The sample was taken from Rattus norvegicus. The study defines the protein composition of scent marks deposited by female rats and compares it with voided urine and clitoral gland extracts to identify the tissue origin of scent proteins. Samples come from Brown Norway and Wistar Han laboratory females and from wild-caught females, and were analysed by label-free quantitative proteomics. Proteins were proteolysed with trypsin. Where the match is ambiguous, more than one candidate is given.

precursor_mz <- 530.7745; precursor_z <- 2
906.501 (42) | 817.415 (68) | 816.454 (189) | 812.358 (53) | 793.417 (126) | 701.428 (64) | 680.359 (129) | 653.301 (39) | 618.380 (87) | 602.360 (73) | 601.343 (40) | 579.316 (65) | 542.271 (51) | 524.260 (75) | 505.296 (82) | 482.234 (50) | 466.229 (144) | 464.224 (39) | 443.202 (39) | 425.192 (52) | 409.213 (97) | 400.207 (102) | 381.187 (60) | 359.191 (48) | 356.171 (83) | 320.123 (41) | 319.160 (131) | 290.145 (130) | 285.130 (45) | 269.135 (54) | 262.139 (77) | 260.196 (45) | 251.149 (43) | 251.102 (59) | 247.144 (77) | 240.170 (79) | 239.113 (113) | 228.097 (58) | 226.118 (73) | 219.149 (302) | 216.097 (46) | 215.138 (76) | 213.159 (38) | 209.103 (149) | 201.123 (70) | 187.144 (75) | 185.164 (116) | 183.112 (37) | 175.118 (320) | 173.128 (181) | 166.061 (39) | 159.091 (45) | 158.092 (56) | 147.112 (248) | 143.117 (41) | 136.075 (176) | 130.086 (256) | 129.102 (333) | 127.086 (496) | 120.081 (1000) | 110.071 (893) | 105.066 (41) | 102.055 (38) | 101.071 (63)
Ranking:
* [Carbamyl]-SIHTLFGDK [0.45]
* [Carbamyl]-SLHTLFGDK [0.45]
The I/L forms fit the peaks equally well.
Neutral mass: 1059.534 Da
Peak assignments (best match): y1+ = 147.112 | y2+ = 262.139 | y3+ = 319.160 | y4+ = 466.229 | y5+ = 579.316 | y6+ = 680.359 | y7+ = 817.415 | y7++ = 409.213 | b3+ = 381.187 | b4+ = 482.234 | b7++ = 400.207 | y1-H2O+ = 129.102 | y1-NH3+ = 130.086 | b2-H2O+ = 226.118 | b4-H2O+ = 464.224 | int. TL-CO = 187.144 | int. TL = 215.138 | int. HT = 239.113 | int. IH = 251.149 | int. FGD = 320.123 | immonium H = 110.071 | immonium F = 120.081